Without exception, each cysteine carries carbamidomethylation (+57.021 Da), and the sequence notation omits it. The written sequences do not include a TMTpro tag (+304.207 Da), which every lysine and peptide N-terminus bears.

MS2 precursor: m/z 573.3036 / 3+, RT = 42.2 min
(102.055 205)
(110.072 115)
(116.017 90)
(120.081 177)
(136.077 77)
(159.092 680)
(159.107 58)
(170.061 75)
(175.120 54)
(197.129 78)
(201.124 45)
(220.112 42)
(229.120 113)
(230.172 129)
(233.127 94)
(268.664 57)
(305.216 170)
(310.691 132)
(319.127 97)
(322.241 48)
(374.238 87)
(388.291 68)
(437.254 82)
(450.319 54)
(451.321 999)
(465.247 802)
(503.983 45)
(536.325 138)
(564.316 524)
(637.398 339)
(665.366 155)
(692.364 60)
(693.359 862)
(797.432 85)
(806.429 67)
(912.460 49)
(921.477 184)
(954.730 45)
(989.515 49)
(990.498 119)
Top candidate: CVELDCWK, 0.99
Mods: only the fixed ones; Elemental formula: C63[13C]14H122N14[15N]4O21S2; Error: +3.8 ppm; Intensity explained: 76%; Bond coverage: 7 of 7; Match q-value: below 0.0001; Measured neutral mass: 1716.889 Da
Ions assigned:
immonium E: 102.055
immonium W: 159.092
internal VE-CO: 201.124
internal VE: 229.120
whole tag: 305.216
y2-NH3(2+): 310.691
a1: 437.254
y1: 451.321
b1: 465.247
a2: 536.325
b2: 564.316
y2: 637.398
a3: 665.366
b3: 693.359
y3: 797.432
y4: 912.460
b5: 921.477

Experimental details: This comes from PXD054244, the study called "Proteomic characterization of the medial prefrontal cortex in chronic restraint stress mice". The sample material stems from Mus musculus. Recorded for this sample: material: medial prefrontal cortex. The digesting enzyme was trypsin. Instrument for these spectra: Orbitrap Fusion Lumos.